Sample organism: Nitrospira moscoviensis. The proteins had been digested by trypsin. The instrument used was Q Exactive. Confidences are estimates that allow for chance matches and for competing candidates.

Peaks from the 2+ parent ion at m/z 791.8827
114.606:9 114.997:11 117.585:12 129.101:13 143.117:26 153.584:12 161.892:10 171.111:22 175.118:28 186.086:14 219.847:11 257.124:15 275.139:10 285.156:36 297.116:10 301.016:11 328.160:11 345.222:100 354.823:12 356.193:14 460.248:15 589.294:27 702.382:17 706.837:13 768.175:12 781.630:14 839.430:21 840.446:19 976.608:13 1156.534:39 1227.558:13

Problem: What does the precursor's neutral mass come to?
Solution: Evaluating 2 × (m/z − 1.00728) gives 1581.751 Da.

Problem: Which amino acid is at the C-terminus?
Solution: Arginine, written R.

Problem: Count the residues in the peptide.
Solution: Its length is 15 residues.

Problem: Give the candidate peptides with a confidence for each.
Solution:
#1 AVNAAGMEHIEN(+0.98)GLR (99%)

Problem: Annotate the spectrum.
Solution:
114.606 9 unassigned
114.997 11 unassigned
117.585 12 unassigned
129.101 13 unassigned
143.117 26 a2
153.584 12 unassigned
161.892 10 unassigned
171.111 22 b2
175.118 28 y1
186.086 14 int(NA)
219.847 11 unassigned
257.124 15 int(NAA)
275.139 10 unassigned
285.156 36 b3
297.116 10 unassigned
301.016 11 unassigned
328.160 11 unassigned
345.222 100 y3
354.823 12 unassigned
356.193 14 b4
460.248 15 y4
589.294 27 y5
702.382 17 y6
706.837 13 y13++
768.175 12 unassigned
781.630 14 unassigned
839.430 21 y7
840.446 19 unassigned
976.608 13 unassigned
1156.534 39 y10
1227.558 13 y11

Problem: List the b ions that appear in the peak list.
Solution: b2, b3 and b4.

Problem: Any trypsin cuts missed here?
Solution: It has none.

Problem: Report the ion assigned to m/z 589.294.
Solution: m/z: 589.294 | Ion: y5 | Description: the last 5 residues (ENGLR), charge 1+

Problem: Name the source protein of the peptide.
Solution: Histidinol-phosphate aminotransferase (hisC, A0A0K2G736), residues 278 to 292.